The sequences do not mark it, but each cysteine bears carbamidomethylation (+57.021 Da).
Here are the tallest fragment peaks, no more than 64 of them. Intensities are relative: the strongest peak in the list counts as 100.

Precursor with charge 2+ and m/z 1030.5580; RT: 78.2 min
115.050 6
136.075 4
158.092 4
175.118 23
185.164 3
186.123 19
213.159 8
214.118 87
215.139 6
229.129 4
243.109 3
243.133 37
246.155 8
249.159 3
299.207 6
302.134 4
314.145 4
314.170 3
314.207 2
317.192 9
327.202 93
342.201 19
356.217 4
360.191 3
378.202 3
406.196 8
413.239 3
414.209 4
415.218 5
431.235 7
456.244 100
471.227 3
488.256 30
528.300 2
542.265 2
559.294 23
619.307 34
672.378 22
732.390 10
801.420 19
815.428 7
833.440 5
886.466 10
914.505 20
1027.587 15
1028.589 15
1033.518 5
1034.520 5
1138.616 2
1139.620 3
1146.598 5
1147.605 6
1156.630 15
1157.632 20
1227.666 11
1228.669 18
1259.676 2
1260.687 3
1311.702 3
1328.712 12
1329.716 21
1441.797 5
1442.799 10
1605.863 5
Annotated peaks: 115.050 (b(1)), 136.075 (imm. Y), 158.092 (y(1)-NH3), 175.118 (y(1)), 185.164 (int(VL-CO)), 186.123 (a(2)), 213.159 (int(VL)), 214.118 (b(2)), 215.139 (int(LT)), 229.129 (y(2)-NH3), 243.109 (int(AGN)), 243.133 (int(LE)), 246.155 (y(2)), 299.207 (a(3)), 302.134 (int(TAE)), 314.145 (int(AGNA)), 314.170 (int(AEI)), 317.192 (y(3)), 327.202 (b(3)), 342.201 (int(VLE)), 356.217 (int(EIL)), 360.191 (int(YLT-H2O)), 378.202 (int(YLT)), 406.196 (int(LEY)), 414.209 (y(4)-NH3), 415.218 (int(LTAE)), 431.235 (y(4)), 456.244 (b(4)), 471.227 (y(5)-NH3), 488.256 (y(5)), 542.265 (y(6)-NH3), 559.294 (y(6)), 619.307 (b(5)), 672.378 (y(7)), 732.390 (b(6)), 801.420 (y(8)), 815.428 (b(7)-H2O), 833.440 (b(7)), 886.466 (b(8)-H2O), 914.505 (y(9)), 1027.587 (y(10)), 1028.589 (y(10) isotope), 1033.518 (b(9)), 1034.520 (b(9) isotope), 1138.616 (y(11)-H2O), 1139.620 (y(11)-H2O isotope), 1146.598 (b(10)), 1147.605 (b(10) isotope), 1156.630 (y(11)), 1157.632 (y(11) isotope), 1227.666 (y(12)), 1259.676 (b(11)), 1260.687 (b(11) isotope), 1328.712 (y(13)), 1441.797 (y(14))
Candidate: [Carbamyl]-AVLEYLTAEILELAGNAAR (99%)
Molecular formula: C91H150N24O30
Calculated mass: 2059.0950 Da
Precursor error: +3.1 ppm
Intensity explained: 92%
Bonds covered: 18 of 18
Observed mass: 2059.101 Da
Order not fixed by the main ion series: none

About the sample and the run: Derived from Homo sapiens. The sample: clinical group: histologically normal; time: adult; material: CD4+ T cells; extract: basic reversed-phase peptide fractionation; method: basic reversed-phase fractionation, LTQ Orbitrap Velos; fraction: 05. The spectra were recorded with HCD fragmentation.